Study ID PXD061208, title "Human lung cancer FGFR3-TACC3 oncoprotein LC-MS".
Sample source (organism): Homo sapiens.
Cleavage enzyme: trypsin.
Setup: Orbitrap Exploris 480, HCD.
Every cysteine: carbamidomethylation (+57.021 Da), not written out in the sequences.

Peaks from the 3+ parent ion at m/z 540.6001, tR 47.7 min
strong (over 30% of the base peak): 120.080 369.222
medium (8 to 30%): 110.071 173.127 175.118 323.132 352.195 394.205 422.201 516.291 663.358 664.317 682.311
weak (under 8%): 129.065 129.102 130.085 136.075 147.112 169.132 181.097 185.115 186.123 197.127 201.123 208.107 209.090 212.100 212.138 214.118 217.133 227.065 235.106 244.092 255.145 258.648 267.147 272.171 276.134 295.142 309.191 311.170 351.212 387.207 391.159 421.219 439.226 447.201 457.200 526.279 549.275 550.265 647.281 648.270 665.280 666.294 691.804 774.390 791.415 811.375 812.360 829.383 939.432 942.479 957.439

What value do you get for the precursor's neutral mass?
With 1.00728 as the proton mass, (m/z − 1.00728) × 3 = 1618.778 Da.

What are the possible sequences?
QPNVQDFQFFPPR
Confidence in the match: firm, 99%

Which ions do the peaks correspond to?
120.08 → Imm-F
369.22 → y3
663.36 → y5
516.29 → y4
175.12 → y1
352.20 → y3-NH3
422.20 → b4-NH3
682.31 → b6
323.13 → b3-NH3
665.28 → b6-NH3
774.39 → y6-NH3
185.12 → y3²⁺
791.42 → y6
272.17 → y2
439.23 → b4
186.12 → internal-NV-CO
829.38 → b7
421.22 → b4-H2O
939.43 → b8-H2O
267.15 → internal-FF-CO
208.11 → b2-H2O
255.15 → y2-NH3
549.28 → b5-H2O
276.13 → internal-FQ
550.27 → b5-NH3
351.21 → y3-H2O
811.38 → b7-H2O
957.44 → b8
812.36 → b7-NH3
209.09 → b2-NH3
244.09 → internal-QD
391.16 → internal-QDF
295.14 → internal-FF
212.10 → internal-PN
258.65 → y4²⁺
214.12 → internal-NV
311.17 → internal-PNV
457.20 → internal-NVQD

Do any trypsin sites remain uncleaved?
Count: 0.

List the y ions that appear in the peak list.
y1, y2, y3, y4, y5 and y6.

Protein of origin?
SWI/SNF-related matrix-associated actin-dependent regulator of chromatin subfamily A member 5 (SMARCA5, O60264), residues 768 to 780 (not unique: other genes encoding it, 1).